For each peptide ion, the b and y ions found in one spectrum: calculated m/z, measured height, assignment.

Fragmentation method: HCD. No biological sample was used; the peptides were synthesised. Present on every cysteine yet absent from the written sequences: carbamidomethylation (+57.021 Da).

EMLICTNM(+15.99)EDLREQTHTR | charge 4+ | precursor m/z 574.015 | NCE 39
175.119=64 "y1"
207.116=8 "y3^2"
261.090=25 "b2"
276.167=10 "y2"
347.525=6 "y8^3"
413.226=6 "y3"
464.241=7 "y7^2"
514.273=10 "y4"
520.783=100 "y8^2"
578.297=24 "y9^2"
602.933=5 "y14^3"
642.332=11 "y5"
642.818=27 "y10^2"
716.336=11 "y11^2"
771.374=10 "y6"
773.357=20 "y12^2"
823.881=14 "y13^2"
903.897=12 "y14^2"

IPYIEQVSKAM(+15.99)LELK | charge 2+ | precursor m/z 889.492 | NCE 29
147.113=13 "y1"
211.144=22 "b2"
260.197=22 "y2"
374.207=49 "b3"
389.239=7 "y3"
487.292=14 "b4"
502.324=4 "y4"
616.334=16 "b5"
638.834=3 "b11^2"
646.350=7 "y11^2"
649.359=5 "y5"
702.892=14 "y12^2"
720.396=13 "y6"
744.393=17 "b6"
759.897=11 "b13^2"
784.424=19 "y13^2"
816.439=14 "b14^2"
832.950=100 "y14^2"
843.461=23 "b7"
848.491=17 "y7"
930.493=4 "b8"
935.523=36 "y8"
1034.591=18 "y9"
1058.588=5 "b9"
1129.625=6 "b10"
1162.650=17 "y10"
1276.661=4 "b11"
1291.693=29 "y11"
1389.745=4 "b12"
1404.777=12 "y12"
1518.787=8 "b13"
1567.840=16 "y13"

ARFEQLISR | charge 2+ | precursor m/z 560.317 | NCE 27
175.119=56 "y1"
228.146=30 "b2"
262.151=25 "y2"
373.203=8 "b6^2"
373.214=8 "y6^2"
375.235=14 "y3"
488.319=18 "y4"
504.257=49 "b4"
616.378=59 "y5"
632.315=14 "b5"
745.399=68 "b6"
745.420=68 "y6"
858.483=61 "b7"
892.489=100 "y7"
945.515=48 "b8"

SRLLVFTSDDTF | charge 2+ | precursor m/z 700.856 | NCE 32
166.086=55 "y1"
244.140=8 "b2"
267.134=40 "y2"
357.224=5 "b3"
382.161=2 "y3"
409.250=3 "b7^2"
470.309=34 "b4"
497.188=1 "y4"
569.377=100 "b5"
584.220=2 "y5"
618.317=10 "b11^2"
685.268=3 "y6"
716.445=68 "b6"
817.493=40 "b7"
832.336=3 "y7"
904.525=16 "b8"
1019.552=37 "b9"
1134.579=75 "b10"
1235.627=11 "b11"

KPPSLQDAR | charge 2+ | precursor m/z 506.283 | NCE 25
175.119=1 "y1"
226.155=8 "b2"
246.156=10 "y2"
323.208=1 "b3"
361.183=1 "y3"
393.709=6 "y7^2"
442.235=100 "y8^2"
489.242=1 "y4"
523.324=1 "b5"
602.326=1 "y5"
651.382=1 "b6"
689.358=2 "y6"
766.409=7 "b7"
786.410=32 "y7"
837.446=1 "b8"
883.463=9 "y8"

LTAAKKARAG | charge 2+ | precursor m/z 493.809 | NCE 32
215.139=24 "b2"
286.176=6 "b3"
315.706=17 "y6^2"
351.224=32 "y7^2"
357.213=9 "b4"
374.215=31 "y4"
386.743=74 "y8^2"
420.774=8 "b8^2"
437.267=100 "y9^2"
485.308=18 "b5"
502.310=78 "y5"
630.405=61 "y6"
701.442=54 "y7"
772.479=89 "y8"
873.526=18 "y9"

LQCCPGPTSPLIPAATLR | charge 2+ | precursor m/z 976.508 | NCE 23
175.119=5 "y1"
242.150=5 "b2"
288.203=2 "y2"
389.251=6 "y3"
402.181=8 "b3"
460.288=1 "y4"
562.211=18 "b4"
628.378=100 "y6"
659.264=1 "b5"
695.906=17 "y14^2"
716.285=5 "b6"
741.462=6 "y7"
775.922=9 "y15^2"
855.937=14 "y16^2"
914.386=5 "b8"
951.599=19 "y9"
1001.418=8 "b9"
1038.631=8 "y10"
1211.555=3 "b11"
1236.731=8 "y12"
1293.753=4 "y13"
1324.639=33 "b12"
1390.805=31 "y14"
1550.836=1 "y15"

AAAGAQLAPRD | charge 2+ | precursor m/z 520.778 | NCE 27
134.045=1 "y1"
143.081=46 "b2"
214.119=21 "b3"
271.140=32 "b4"
286.164=1 "y5^2"
290.146=4 "y2"
342.177=28 "b5"
350.193=11 "y6^2"
385.711=6 "y7^2"
387.199=86 "y3"
414.222=4 "y8^2"
449.741=37 "y9^2"
458.236=100 "y4"
470.236=15 "b6"
485.259=8 "y10^2"
571.320=68 "y5"
583.320=16 "b7"
654.357=9 "b8"
699.378=47 "y6"
751.410=1 "b9"
770.416=16 "y7"
827.437=41 "y8"
898.474=25 "y9"
969.511=1 "y10"

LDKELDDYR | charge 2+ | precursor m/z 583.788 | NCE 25
175.119=3 "y1"
229.118=7 "b2"
338.182=100 "y2"
357.213=9 "b3"
453.209=14 "y3"
469.733=87 "y7^2"
486.256=19 "b4"
527.246=43 "y8^2"
568.236=19 "y4"
599.340=11 "b5"
681.320=38 "y5"
714.367=14 "b6"
810.363=52 "y6"
829.394=51 "b7"
938.458=13 "y7"
992.457=2 "b8"
1053.485=5 "y8"

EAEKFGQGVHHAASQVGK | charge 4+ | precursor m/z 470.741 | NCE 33
147.113=37 "y1"
201.087=10 "b2"
204.134=100 "y2"
303.203=56 "y3"
364.197=4 "y11^3"
399.217=62 "y8^2"
431.211=3 "b12^3"
431.261=4 "y4"
467.746=64 "y9^2"
517.281=9 "y10^2"
517.611=18 "y15^3"
518.293=50 "y5"
545.791=72 "y11^2"
560.625=8 "y16^3"
589.330=39 "y6"
638.331=46 "y13^2"
660.367=67 "y7"
711.865=46 "y14^2"
725.347=9 "b14^2"
789.376=4 "b15^2"
797.426=54 "y8"
934.485=15 "y9"

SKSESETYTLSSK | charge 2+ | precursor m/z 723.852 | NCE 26
147.113=7 "y1"
216.134=52 "b2"
234.145=15 "y2"
321.177=13 "y3"
432.209=14 "b4"
434.261=6 "y4"
535.309=10 "y5"
680.336=10 "y12^2"
698.372=7 "y6"
928.462=11 "y8"
1015.494=27 "y9"
1144.537=16 "y10"
1213.558=15 "b11"
1231.569=100 "y11"